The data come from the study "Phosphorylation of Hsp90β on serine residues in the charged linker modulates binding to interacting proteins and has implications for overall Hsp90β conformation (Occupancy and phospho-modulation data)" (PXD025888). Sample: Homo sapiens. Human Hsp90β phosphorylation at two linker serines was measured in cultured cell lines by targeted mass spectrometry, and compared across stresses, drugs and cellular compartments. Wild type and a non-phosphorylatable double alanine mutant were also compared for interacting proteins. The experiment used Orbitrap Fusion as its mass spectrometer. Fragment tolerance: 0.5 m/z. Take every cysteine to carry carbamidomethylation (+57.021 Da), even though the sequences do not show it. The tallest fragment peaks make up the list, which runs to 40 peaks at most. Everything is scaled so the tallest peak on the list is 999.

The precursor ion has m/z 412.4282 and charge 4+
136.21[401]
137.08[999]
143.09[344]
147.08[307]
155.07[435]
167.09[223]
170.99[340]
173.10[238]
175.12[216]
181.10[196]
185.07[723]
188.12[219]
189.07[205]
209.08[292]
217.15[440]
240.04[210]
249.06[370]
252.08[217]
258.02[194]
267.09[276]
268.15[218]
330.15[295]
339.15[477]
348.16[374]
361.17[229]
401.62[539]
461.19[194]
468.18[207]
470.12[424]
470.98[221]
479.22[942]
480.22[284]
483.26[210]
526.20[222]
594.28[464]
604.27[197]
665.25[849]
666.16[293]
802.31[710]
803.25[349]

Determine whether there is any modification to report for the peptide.
Yes. Modification(s): a heavy SILAC label on R13.

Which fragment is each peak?
y1 = 185.07 | y2 = 348.16 | y3 = 479.22 | y3^2 = 240.04 | y4 = 594.28 | y5 = 665.25 | y6 = 802.31 | y6^2 = 401.62 | y7^2 = 470.12 | y1-H2O = 167.09 | y2-H2O = 330.15 | y3-H2O or y7-H2O^2 = 461.19 | y8-NH3^2 or y8-H2O^2 = 526.20 | Imm-Y = 136.21 | y3 iso1 = 480.22 | y5 iso1 = 666.16 | y6 iso1 = 803.25

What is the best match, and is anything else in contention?
FNTSEEHHADMYR[Label:13C(6)15N(4)] - 99%

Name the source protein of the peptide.
52 kDa repressor of the inhibitor of the protein kinase (THAP12, O43422), residues 617 to 629.

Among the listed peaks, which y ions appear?
y1, y2, y3, y4, y5, y6 and y7.

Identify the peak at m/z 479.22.
m/z 479.22 is y3: the last 3 residues (MYR), charge 1+.